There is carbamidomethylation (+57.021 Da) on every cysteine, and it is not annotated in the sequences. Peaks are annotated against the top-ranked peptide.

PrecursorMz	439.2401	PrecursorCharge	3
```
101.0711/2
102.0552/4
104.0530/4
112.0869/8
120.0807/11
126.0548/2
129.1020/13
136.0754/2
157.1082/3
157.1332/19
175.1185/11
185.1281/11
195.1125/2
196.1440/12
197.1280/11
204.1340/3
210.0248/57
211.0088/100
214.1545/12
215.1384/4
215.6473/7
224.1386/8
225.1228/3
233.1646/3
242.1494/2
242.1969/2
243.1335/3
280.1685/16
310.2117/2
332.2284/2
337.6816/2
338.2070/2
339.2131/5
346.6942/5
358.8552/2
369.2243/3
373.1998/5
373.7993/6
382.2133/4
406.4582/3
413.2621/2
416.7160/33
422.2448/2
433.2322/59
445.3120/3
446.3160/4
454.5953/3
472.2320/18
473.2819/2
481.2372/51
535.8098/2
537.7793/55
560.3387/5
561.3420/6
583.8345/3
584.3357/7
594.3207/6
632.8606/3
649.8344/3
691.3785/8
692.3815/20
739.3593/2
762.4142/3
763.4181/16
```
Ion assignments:
175.1185 y1+
215.6473 y3++
280.1685 y4++
337.6816 y5++
373.1998 y6++
416.7160 y7++
481.2372 y8++
537.7793 y9++
358.8552 y9+++
594.3207 y10++
242.1494 b2+
157.1082 y1-H2O+
413.2621 y3-NH3+
472.2320 y8-H2O++
224.1386 b2-H2O+
225.1228 b2-NH3+
338.2070 b3-NH3+
739.3593 b7-H2O+
101.0711 a1+
214.1545 a2+
433.2322 parent-H2O+++
215.1384 internal IE-CO
243.1335 internal IE
102.0552 immonium E
112.0869 immonium R-NH3
Top hit: QLIESADEVRR
Chance of being right: 0.99
Modified residues: none; Molecular formula: C54H94N18O20; Theoretical neutral mass: 1314.6892 Da; Share of listed intensity explained: 46%; Organism: Homo sapiens; Precursor neutral mass: 1314.698 Da; Residues whose order the peaks leave open: V9-R10

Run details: The sample was obtained from Homo sapiens. The peptides come from proteins digested with trypsin. Fragmentation type: HCD.